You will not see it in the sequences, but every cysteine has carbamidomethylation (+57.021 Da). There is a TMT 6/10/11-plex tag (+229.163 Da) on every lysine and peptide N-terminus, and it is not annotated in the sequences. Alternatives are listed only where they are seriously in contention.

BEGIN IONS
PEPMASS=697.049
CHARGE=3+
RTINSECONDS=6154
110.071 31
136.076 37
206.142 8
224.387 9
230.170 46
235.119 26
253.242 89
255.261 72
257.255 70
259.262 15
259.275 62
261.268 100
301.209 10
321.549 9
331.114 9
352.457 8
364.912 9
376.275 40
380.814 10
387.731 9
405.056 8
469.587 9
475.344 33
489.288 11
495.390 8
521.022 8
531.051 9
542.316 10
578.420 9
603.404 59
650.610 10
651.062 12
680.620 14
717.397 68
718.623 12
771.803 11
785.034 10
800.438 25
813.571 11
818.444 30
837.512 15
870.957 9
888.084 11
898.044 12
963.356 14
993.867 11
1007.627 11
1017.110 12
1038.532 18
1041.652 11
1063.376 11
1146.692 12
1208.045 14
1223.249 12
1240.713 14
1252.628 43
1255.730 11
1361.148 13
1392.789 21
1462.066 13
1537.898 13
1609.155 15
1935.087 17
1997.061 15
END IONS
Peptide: ASTLDTYGVDPHQVK, firm, 99%
Modifications: only the fixed ones
Calculated mass: 2088.1257 Da
Explained intensity: 34%
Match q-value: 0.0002
Source protein: FERM domain-containing protein (MGAL_10B020586, A0A8B6CA82)
Protein positions: 197-211
Measured neutral mass: 2088.125 Da
Peak labels:
376.275  y1
475.344  y2
603.404  y3
837.512  y5
301.209  b1
489.288  b3
717.397  b5
818.444  b6
1038.532  b8
1252.628  b10
800.438  b6-H2O
110.071  imm. H
136.076  imm. Y
230.170  cleaved tag

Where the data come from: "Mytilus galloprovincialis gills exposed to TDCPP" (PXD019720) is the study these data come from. In terms of species, the sample is from Mytilus galloprovincialis. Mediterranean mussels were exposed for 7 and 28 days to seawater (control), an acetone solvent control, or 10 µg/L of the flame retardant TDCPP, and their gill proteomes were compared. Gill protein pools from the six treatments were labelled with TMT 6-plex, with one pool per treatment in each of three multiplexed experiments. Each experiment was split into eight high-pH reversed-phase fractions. Recorded for this sample: run type: fraction series; material: gills; mixed conditions: control, solvent control (acetone) and TDCPP 10 µg/L at 7 and 28 days; extract: high pH reversed-phase peptide fraction; fraction: fraction 6. The peptides come from proteins digested with trypsin. Acquired on LTQ Orbitrap Elite.